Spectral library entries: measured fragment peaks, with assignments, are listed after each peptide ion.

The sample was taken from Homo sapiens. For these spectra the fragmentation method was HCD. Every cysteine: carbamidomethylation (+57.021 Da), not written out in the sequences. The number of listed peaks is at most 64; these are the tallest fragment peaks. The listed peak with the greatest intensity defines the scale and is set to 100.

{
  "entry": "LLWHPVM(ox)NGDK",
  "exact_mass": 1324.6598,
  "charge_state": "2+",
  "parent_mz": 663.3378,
  "peak_mz": [110.072, 120.081, 129.103, 130.086, 136.075, 147.113, 159.092, 166.061, 169.134, 175.119, 178.134, 197.128, 199.181, 200.140, 218.150, 224.118, 227.176, 228.135, 289.187, 296.151, 307.120, 319.212, 324.146, 360.227, 371.239, 425.212, 433.207, 437.230, 457.214, 465.225, 511.293, 516.238, 518.255, 518.757, 522.321, 541.740, 542.244, 550.240, 550.327, 550.754, 551.317, 566.258, 580.240, 606.795, 615.306, 628.344, 630.253, 631.339, 631.838, 679.307, 712.363, 758.351, 759.336, 776.361, 824.462, 825.461, 839.385, 849.419, 913.418, 1002.460, 1035.494, 1099.506, 1110.627, 1181.660],
  "abundance": [86, 11, 39, 14, 8, 27, 96, 5, 6, 9, 8, 6, 30, 5, 8, 8, 18, 13, 6, 19, 11, 6, 33, 5, 5, 7, 7, 9, 27, 5, 5, 9, 5, 5, 22, 5, 6, 14, 13, 13, 7, 5, 9, 7, 6, 10, 6, 23, 23, 7, 61, 5, 5, 100, 8, 11, 7, 11, 20, 9, 8, 8, 6, 8],
  "annotation": ["imm H", "", "y1-H2O", "y1-NH3", "", "y1", "imm W", "", "internal PV-CO", "", "", "internal PV", "a2", "", "", "", "b2", "", "", "internal WH-CO", "", "", "internal WH", "", "", "y8-CH4SO²⁺", "y4", "internal LWH", "y8²⁺", "", "", "", "", "", "", "y9-NH3²⁺", "y9-NH3²⁺ M+1", "", "", "", "", "", "y5", "y10²⁺", "", "", "internal PVM(ox)NGD", "p-CH4SO²⁺", "p-CH4SO²⁺ M+1", "y6", "y7-CH4SO", "y7-H2O", "y7-NH3", "y7", "", "", "", "y8-CH4SO", "y8", "", "", "y9", "", ""]
}
Confidence in the match: 0.99

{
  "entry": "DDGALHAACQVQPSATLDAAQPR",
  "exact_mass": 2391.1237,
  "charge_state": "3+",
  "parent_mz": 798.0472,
  "peak_mz": [110.071, 120.081, 129.102, 130.086, 133.043, 136.075, 147.113, 157.097, 159.091, 160.107, 175.119, 185.091, 204.113, 229.118, 231.060, 231.098, 238.119, 244.092, 255.145, 258.124, 272.171, 288.082, 289.096, 291.133, 316.149, 339.165, 359.120, 464.699, 520.215, 542.303, 547.241, 563.794, 609.258, 657.328, 676.285, 676.789, 680.299, 688.340, 723.337, 735.736, 751.332, 770.409, 820.349, 871.465, 911.359, 928.383, 942.492, 1029.525, 1039.427, 1040.416, 1061.530, 1063.482, 1108.561, 1110.480, 1126.581, 1138.494, 1139.480, 1164.524, 1254.618, 1266.532, 1393.616, 1429.445, 1481.681, 1596.447],
  "abundance": [8, 6, 11, 6, 8, 17, 10, 6, 10, 5, 8, 5, 5, 7, 6, 7, 8, 7, 8, 6, 19, 10, 7, 8, 11, 10, 8, 12, 5, 41, 6, 8, 13, 30, 8, 14, 20, 8, 5, 5, 20, 14, 9, 19, 14, 12, 11, 19, 31, 9, 6, 9, 14, 7, 100, 29, 8, 9, 12, 15, 5, 6, 7, 6],
  "annotation": ["imm H", "", "", "", "imm C(cam)", "", "", "internal PS-CO", "", "", "y1", "internal PS", "", "internal LD", "b2", "", "", "internal DGA", "y2-NH3", "", "y2", "b3", "internal CQ", "", "", "", "b4", "", "b10²⁺", "y5", "", "y11²⁺", "b6", "y6", "", "", "b7", "", "a8", "", "b8", "y7", "", "y8", "b9", "", "y9", "y10", "b10", "", "", "", "y11-H2O", "", "y11", "b11", "", "", "", "b12", "", "", "", ""]
}
Confidence in the match: 0.99

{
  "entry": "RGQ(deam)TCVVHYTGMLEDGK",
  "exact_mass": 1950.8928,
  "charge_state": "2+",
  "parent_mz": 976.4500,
  "peak_mz": [110.072, 120.081, 129.103, 136.076, 147.113, 152.057, 175.120, 186.124, 204.135, 223.157, 251.152, 319.162, 328.142, 410.120, 438.112, 448.205, 470.228, 561.288, 621.790, 630.787, 682.319, 696.316, 703.316, 705.879, 717.838, 734.460, 735.453, 745.792, 749.354, 752.859, 764.037, 774.384, 802.389, 803.378, 817.375, 817.878, 850.397, 874.893, 875.546, 903.401, 912.409, 919.443, 930.965, 939.453, 954.441, 967.455, 967.943, 1013.463, 1053.493, 1067.629, 1074.499, 1102.510, 1150.524, 1185.545, 1203.551, 1367.667, 1369.651, 1392.619, 1400.617, 1434.675, 1435.665, 1504.692, 1580.735, 1635.713],
  "abundance": [49, 8, 19, 8, 11, 9, 19, 7, 30, 20, 10, 25, 11, 7, 7, 23, 24, 23, 7, 38, 9, 27, 21, 8, 28, 10, 7, 8, 25, 21, 7, 22, 56, 11, 11, 36, 22, 100, 7, 22, 25, 7, 7, 41, 9, 86, 73, 20, 8, 33, 7, 24, 23, 9, 10, 67, 10, 8, 21, 22, 41, 10, 7, 7],
  "annotation": ["imm H", "", "y1-H2O", "imm Y", "y1", "", "", "y2-H2O", "y2", "", "", "y3", "", "", "", "y4", "b8²⁺", "y5", "b11-H2O²⁺", "b11²⁺", "", "b12²⁺", "b6", "", "", "", "", "", "y7", "b13²⁺", "", "", "b7", "", "b14²⁺", "", "y8", "b15²⁺", "", "b16²⁺", "", "", "", "b8", "", "p-H2O²⁺", "p-NH3²⁺", "y9", "", "", "", "b9", "y10", "b10-H2O", "b10", "", "", "", "", "", "", "b13", "", ""]
}
Confidence in the match: 0.99

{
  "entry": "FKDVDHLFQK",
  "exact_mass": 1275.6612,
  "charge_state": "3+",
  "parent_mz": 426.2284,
  "peak_mz": [110.071, 120.081, 129.102, 130.086, 147.112, 165.102, 175.118, 178.068, 187.107, 206.063, 215.102, 222.123, 223.089, 223.154, 225.099, 226.118, 231.148, 233.164, 239.149, 240.133, 251.149, 253.092, 257.160, 258.143, 259.106, 261.159, 275.170, 276.133, 276.170, 277.657, 332.703, 336.694, 349.169, 352.160, 357.681, 366.176, 371.678, 380.206, 387.201, 391.196, 394.209, 414.223, 422.238, 439.192, 443.741, 458.223, 463.750, 465.245, 467.187, 492.744, 501.254, 508.299, 513.283, 535.323, 552.276, 580.271, 595.282, 605.287, 672.380, 708.367, 727.339, 742.350, 787.408, 855.420],
  "abundance": [17, 94, 100, 15, 14, 5, 7, 3, 25, 3, 5, 3, 9, 3, 3, 3, 6, 4, 5, 10, 7, 9, 8, 14, 3, 3, 5, 10, 5, 3, 6, 8, 3, 5, 4, 11, 5, 5, 5, 4, 5, 5, 19, 6, 3, 3, 7, 3, 14, 3, 8, 4, 6, 13, 7, 15, 4, 3, 7, 3, 8, 7, 7, 6],
  "annotation": ["imm H", "imm F", "y1-H2O", "y1-NH3", "y1", "", "", "", "internal DV-CO", "", "internal DV", "", "", "internal HL-CO", "internal DH-CO", "", "", "internal LF-CO", "", "", "internal HL", "internal DH", "y2-H2O", "y2-NH3", "", "internal LF", "y2", "internal FQ", "b2", "", "", "y5²⁺", "", "internal VDH", "", "internal DHL", "b6²⁺", "", "", "b3", "y6²⁺", "", "y3", "", "y7²⁺", "internal KDVD", "", "internal VDHL", "internal DVDH", "b8-H2O²⁺", "y8²⁺", "", "", "y4", "", "", "", "b5", "y5", "", "", "b6", "y6", ""]
}
Confidence in the match: 0.99

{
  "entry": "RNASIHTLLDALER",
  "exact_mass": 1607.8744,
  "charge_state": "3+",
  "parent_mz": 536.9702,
  "peak_mz": [110.072, 120.082, 129.103, 136.076, 149.046, 167.056, 175.120, 187.145, 201.124, 215.140, 223.065, 239.095, 251.123, 279.118, 281.053, 287.137, 299.064, 300.158, 304.164, 326.190, 340.188, 344.978, 359.032, 360.031, 367.708, 368.698, 376.713, 381.706, 390.712, 411.246, 415.039, 417.249, 424.251, 425.243, 429.224, 433.258, 438.249, 446.264, 447.254, 488.286, 494.790, 503.111, 503.797, 514.313, 525.294, 530.966, 534.298, 542.308, 552.305, 561.312, 587.825, 596.828, 603.314, 651.366, 659.378, 679.366, 716.398, 772.467, 793.448, 829.483, 912.520, 930.531, 940.526, 1067.596],
  "abundance": [48, 4, 2, 3, 4, 10, 19, 6, 3, 4, 3, 5, 13, 6, 4, 3, 66, 2, 3, 10, 49, 4, 7, 3, 15, 18, 9, 42, 56, 3, 18, 4, 23, 5, 11, 6, 17, 8, 12, 37, 4, 6, 4, 31, 20, 100, 4, 71, 11, 10, 6, 5, 42, 4, 5, 12, 59, 5, 9, 37, 3, 41, 5, 3],
  "annotation": ["imm H", "", "", "", "", "", "y1", "internal TL-CO", "internal SI", "internal TL", "", "", "", "", "", "y2-NH3", "", "internal LDA", "y2", "", "b6²⁺", "", "", "", "", "", "", "b7-H2O²⁺", "b7²⁺", "", "", "y3", "", "", "b4", "", "b8-H2O²⁺", "", "b8²⁺", "y4", "b9-H2O²⁺", "", "b9²⁺", "a5", "y9-H2O²⁺", "p-H2O³⁺", "y9²⁺", "b5", "b10-H2O²⁺", "b10²⁺", "b11-H2O²⁺", "b11²⁺", "y5", "", "", "b6", "y6", "", "", "y7", "y8-H2O", "y8", "", "y9"]
}
Confidence in the match: 0.99